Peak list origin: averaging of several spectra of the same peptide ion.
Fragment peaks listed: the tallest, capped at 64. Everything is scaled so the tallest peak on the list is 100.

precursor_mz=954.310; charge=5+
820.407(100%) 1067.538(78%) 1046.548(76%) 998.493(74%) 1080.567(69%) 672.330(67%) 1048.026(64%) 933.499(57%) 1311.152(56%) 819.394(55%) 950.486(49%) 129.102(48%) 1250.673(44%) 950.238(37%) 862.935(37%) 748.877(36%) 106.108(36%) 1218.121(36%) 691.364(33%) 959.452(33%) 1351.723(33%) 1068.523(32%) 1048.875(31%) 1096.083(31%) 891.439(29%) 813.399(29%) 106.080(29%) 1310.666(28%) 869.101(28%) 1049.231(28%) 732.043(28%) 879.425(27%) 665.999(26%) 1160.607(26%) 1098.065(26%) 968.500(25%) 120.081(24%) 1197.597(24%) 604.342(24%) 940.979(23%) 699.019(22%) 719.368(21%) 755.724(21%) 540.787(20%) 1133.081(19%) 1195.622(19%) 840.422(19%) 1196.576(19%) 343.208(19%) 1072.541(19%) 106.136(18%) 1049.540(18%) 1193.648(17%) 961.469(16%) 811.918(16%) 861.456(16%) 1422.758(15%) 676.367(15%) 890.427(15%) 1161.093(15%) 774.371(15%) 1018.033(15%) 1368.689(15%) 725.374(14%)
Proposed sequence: IGADPTGLPFN(+0.98)SVIALELHGGKPLSPLVN(+0.98)AGAIATTSLINAENVEQR
P(correct): 60%
Also possible: another sequence or form (40%)
Labelled peaks: immonium F at 120.081, b8 at 725.374, y6 at 774.371, y8 at 959.452, y31+++ at 1067.538, y9 at 1072.541, y22-NH3++ at 1133.081

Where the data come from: The material is from Escherichia coli. Peptides were fragmented with HCD.